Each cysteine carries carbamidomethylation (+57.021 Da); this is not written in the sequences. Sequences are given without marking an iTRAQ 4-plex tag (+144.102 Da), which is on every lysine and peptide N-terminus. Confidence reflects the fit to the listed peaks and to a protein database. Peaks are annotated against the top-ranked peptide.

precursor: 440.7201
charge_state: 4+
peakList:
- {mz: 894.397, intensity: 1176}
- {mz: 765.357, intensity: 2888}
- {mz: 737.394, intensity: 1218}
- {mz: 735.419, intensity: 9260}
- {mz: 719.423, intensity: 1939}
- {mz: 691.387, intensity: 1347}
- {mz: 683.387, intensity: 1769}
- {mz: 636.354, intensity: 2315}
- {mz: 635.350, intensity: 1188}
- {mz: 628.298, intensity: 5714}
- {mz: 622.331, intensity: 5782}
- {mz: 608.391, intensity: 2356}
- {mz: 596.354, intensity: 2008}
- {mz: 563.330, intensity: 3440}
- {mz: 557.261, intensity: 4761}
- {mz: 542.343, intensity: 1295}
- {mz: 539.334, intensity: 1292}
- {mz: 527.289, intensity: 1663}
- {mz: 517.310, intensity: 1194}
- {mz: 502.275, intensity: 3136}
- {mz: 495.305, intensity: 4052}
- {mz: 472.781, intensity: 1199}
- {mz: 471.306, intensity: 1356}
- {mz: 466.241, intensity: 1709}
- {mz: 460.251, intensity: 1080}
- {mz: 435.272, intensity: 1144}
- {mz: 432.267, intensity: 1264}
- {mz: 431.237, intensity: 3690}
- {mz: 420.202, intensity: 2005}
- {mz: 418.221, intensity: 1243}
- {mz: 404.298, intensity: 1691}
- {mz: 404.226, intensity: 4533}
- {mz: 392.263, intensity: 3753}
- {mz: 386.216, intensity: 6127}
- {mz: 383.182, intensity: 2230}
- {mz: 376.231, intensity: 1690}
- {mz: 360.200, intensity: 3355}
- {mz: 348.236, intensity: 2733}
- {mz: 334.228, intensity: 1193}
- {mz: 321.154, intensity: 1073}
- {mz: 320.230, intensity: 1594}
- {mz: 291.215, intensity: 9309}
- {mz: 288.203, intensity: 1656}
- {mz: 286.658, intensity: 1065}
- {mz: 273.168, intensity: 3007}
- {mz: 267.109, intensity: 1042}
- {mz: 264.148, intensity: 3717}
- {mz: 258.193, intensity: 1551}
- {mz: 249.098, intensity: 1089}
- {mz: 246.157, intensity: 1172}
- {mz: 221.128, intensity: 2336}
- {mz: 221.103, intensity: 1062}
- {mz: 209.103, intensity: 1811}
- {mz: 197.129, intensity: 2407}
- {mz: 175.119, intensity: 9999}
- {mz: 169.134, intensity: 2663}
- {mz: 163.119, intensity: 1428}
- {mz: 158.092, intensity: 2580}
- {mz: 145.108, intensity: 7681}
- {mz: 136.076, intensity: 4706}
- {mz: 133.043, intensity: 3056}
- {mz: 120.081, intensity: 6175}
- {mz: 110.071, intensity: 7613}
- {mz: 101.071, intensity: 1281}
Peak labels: 175.119 is y1, 145.108 is intact tag, 110.071 is Imm-H, 120.081 is Imm-F, 386.216 is b3-H2O, 628.298 is y5, 557.261 is y4, 404.226 is b3, 765.357 is y6, 158.092 is y1-NH3, 383.182 is y6^2+, 420.202 is y3, 376.231 is a3, 517.310 is b4, 894.397 is y7, 246.157 is b1
Suggested sequence: TGTITTFEHAHNMR, 99%
Chemical formula: C72[13C]3H118N23[15N]O23S; Calculated monoisotopic mass: 1758.8593 Da; Share of listed intensity explained: 37%; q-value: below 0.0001; From protein: Elongation factor 2 (Eef2, P58252); Protein's organism: Mus musculus; Precursor neutral mass: 1758.851 Da

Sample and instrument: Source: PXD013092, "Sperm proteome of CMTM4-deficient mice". The sample is from Mus musculus. Experimental condition: material: sperm; itraq mix: Cmtm4 knockout and wild type. Peptides were produced with trypsin as the protease. Spectrometer: Q Exactive.